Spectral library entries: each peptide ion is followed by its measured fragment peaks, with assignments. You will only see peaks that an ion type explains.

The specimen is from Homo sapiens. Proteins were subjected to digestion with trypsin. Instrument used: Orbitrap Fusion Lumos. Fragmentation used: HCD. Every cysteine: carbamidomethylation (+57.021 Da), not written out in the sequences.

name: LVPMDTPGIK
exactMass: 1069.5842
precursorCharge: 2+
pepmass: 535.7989
peak_list:
- {mz: 84.081, relInt: 1, label: "K-17 immonium"}
- {mz: 86.097, relInt: 15, label: "L/I immonium"}
- {mz: 129.103, relInt: 2, label: "y_1-18"}
- {mz: 130.087, relInt: 2, label: "y_1-17"}
- {mz: 147.114, relInt: 5, label: "y_1"}
- {mz: 185.166, relInt: 30, label: "a_2"}
- {mz: 201.107, relInt: 10, label: "internal-PM-28"}
- {mz: 213.161, relInt: 9, label: "b_2"}
- {mz: 229.102, relInt: 5, label: "internal-PM"}
- {mz: 344.130, relInt: 3, label: "internal-PMD"}
- {mz: 414.274, relInt: 10, label: "y_4"}
- {mz: 420.720, relInt: 1, label: "y_8-18^2"}
- {mz: 429.726, relInt: 100, label: "y_8^2"}
- {mz: 445.178, relInt: 2, label: "internal-PMDT"}
- {mz: 515.322, relInt: 6, label: "y_5"}
- {mz: 599.253, relInt: 3, label: "internal-PMDTPG"}
- {mz: 612.336, relInt: 1, label: "y_6-18"}
- {mz: 630.350, relInt: 21, label: "y_6"}
- {mz: 761.391, relInt: 24, label: "y_7"}
- {mz: 840.434, relInt: 1, label: "y_8-18"}
- {mz: 858.444, relInt: 39, label: "y_8"}
Estimated confidence: near certain, 99%